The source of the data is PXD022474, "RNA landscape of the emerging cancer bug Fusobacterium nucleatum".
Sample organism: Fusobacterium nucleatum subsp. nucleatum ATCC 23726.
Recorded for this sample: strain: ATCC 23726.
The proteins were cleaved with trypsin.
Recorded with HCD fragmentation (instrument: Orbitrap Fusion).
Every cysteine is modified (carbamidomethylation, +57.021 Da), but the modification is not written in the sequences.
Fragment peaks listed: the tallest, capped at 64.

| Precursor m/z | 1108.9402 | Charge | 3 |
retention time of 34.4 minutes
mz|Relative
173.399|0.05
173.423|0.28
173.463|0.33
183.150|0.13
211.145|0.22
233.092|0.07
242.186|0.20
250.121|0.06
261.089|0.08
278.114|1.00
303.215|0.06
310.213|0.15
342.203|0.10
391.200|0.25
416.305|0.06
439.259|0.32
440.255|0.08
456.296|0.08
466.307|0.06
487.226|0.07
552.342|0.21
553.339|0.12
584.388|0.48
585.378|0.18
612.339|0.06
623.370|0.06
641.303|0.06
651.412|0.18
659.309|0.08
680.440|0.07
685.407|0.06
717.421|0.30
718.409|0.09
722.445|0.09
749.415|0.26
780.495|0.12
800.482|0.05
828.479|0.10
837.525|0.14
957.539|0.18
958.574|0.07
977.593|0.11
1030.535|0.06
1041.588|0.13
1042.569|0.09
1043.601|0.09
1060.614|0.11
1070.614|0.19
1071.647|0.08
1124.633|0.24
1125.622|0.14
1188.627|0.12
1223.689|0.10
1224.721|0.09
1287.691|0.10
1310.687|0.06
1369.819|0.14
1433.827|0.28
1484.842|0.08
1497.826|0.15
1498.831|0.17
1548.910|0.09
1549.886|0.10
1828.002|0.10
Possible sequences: {"YNLKPLVEIVATGTGGVDPLVM(ox)GM(ox)GPVPAIRK": "fairly confident"}
Modifications: oxidation on M22 and oxidation on M24; Chemical formula: C149H250N38O43S2; Calculated monoisotopic mass: 3323.7985 Da; Precursor error: +0.1 ppm; Matched intensity: 54%; Neutral mass: 3323.799 Da
Matched peaks: y2 +RK = 303.215, y3 +I = 416.305, y5 +PA = 584.388, y7 +PV = 780.495, y8 +G = 837.525, y10 +GM(ox) = 1041.588, y11 +M(ox) = 1188.627, y12 +V = 1287.691, y14 +PL = 1497.826, y14 2+ = 749.415, b2 +YN = 278.114, b3 +L = 391.200, b8 = 957.539, b9 +I = 1070.614, b18 = 1828.002, y10-CH4SO = 977.593, y14-CH4SO = 1433.827, y14-CH4SO 2+ = 717.421, b2-NH3 = 261.089, b11-NH3 = 1223.689, a2 = 250.121, PLV internal = 310.213, LVE internal = 342.203, PLVEI internal = 552.342, PLVEIV internal = 651.412, y14 isotope = 1498.831